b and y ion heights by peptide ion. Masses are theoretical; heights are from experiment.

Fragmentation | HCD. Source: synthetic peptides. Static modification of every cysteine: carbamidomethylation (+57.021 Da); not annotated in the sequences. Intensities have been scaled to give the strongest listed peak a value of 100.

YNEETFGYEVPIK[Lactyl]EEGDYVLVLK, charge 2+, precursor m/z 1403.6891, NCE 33
147.113 14 y1+
260.197 21 y2+
278.114 38 b2+
359.265 17 y3+
407.156 29 b3+
472.349 31 y4+
536.199 17 b4+
571.418 15 y5+
637.246 11 b5+
734.481 27 y6+
784.315 3 b6+
849.508 8 y7+
906.529 17 y8+
1035.572 17 y9+
1133.442 6 b9+
1164.615 15 y10+
1364.731 19 y11+
1574.868 100 y13+
1673.936 15 y14+
1802.979 6 y15+

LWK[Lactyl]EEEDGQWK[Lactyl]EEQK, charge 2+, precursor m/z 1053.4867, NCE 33
147.113 61 y1+
300.171 44 b2+
500.287 64 b3+
533.257 72 y4+
733.373 100 y5+
919.452 79 y6+
1104.532 47 y8+
1219.559 31 y9+
1348.602 29 y10+
1477.644 24 y11+
1606.687 35 y12+

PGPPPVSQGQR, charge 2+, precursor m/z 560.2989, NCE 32
155.081 65 b2+
175.119 68 y1+
252.134 17 b3+
303.178 2 y2+
349.187 13 b4+
360.199 4 y3+
386.209 7 y7++
434.735 62 y8++
446.240 1 b5+
483.262 100 y9++
488.258 6 y4+
545.308 3 b6+
575.290 10 y5+
674.358 2 y6+
771.411 49 y7+
868.464 68 y8+
945.479 1 b10+
965.516 5 y9+
1022.538 8 y10+